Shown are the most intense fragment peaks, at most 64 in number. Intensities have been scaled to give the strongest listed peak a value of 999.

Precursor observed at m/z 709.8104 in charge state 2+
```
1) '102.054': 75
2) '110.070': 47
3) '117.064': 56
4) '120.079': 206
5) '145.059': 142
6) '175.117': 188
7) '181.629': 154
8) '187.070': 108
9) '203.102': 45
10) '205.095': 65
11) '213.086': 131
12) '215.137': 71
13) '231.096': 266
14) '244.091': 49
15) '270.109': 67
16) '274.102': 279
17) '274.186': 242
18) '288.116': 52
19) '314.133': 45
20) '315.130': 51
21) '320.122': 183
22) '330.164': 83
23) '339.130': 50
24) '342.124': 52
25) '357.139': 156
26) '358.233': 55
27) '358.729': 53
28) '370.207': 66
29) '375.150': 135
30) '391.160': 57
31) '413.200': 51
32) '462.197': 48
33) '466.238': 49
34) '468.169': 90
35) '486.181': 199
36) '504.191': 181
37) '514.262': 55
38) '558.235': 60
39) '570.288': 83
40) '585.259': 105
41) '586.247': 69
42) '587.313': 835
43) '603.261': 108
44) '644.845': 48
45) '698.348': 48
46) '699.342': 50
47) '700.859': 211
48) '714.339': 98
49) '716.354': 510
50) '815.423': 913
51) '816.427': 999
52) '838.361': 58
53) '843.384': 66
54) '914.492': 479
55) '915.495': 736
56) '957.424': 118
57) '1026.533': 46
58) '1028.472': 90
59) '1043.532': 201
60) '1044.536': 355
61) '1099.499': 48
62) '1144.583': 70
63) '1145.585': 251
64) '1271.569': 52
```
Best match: FGDAANEEAGSHLT
P(correct): 0.90
Mods: none
Chemical formula: C59H87N17O24
Error: -3.3 ppm
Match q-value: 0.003
Observed mass: 1417.606 Da
Cleavage: one end was not made by the enzyme
Order not shown by the fragments: F1-G2, E8-A9, G10-S11, H12-T14
Explained peaks: 102.054 [y1-H2O], 110.070 [immonium H], 120.079 [immonium F], 205.095 [b2], 215.137 [y2-H2O], 320.122 [b3], 370.207 [y3], 391.160 [b4], 462.197 [b5], 514.262 [y5], 558.235 [b6-H2O], 714.339 [y7], 843.384 [y8], 957.424 [y9], 1028.472 [y10], 1099.499 [y11]

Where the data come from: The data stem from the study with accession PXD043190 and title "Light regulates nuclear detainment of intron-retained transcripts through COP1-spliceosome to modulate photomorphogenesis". Material from Arabidopsis thaliana was analysed. Protein cleavage by trypsin. Acquisition details: instrument Orbitrap Fusion, fragmentation HCD.